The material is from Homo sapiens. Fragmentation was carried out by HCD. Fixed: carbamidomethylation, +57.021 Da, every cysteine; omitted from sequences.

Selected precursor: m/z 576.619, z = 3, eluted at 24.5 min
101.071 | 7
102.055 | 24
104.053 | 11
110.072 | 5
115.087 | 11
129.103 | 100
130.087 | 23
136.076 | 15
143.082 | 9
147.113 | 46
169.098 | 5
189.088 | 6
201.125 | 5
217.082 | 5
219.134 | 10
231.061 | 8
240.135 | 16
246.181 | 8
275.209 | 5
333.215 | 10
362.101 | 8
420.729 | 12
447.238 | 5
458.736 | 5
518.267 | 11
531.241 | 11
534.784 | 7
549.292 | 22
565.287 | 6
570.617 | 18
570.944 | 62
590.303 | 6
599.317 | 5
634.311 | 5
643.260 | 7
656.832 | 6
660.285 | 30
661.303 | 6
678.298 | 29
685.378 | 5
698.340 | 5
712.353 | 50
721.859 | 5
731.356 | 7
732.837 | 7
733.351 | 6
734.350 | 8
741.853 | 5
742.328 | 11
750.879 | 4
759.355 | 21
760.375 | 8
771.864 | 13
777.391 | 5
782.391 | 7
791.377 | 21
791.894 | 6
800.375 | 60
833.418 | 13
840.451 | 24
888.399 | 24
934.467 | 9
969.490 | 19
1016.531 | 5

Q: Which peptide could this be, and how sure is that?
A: KGTEDEVEKYSESVK
Match probability: 99%

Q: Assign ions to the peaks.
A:
102.06 immonium E
129.10 y1-H2O
130.09 y1-NH3
136.08 immonium Y
147.11 y1
169.10 b2-NH3
189.09 int(SE-CO)
217.08 int(SE)
246.18 y2
333.22 y3
420.73 y7²⁺
531.24 b5
534.78 y9²⁺
549.29 y5
570.62 p-H2O³⁺
570.94 p-NH3³⁺
590.30 y10-H2O²⁺
643.26 b6-NH3
660.29 b6
712.35 y6
731.36 a7
732.84 b13-H2O²⁺
742.33 b7-NH3
759.36 b7
771.86 y13²⁺
791.38 b14²⁺
800.38 y14²⁺
840.45 y7
888.40 b8
969.49 y8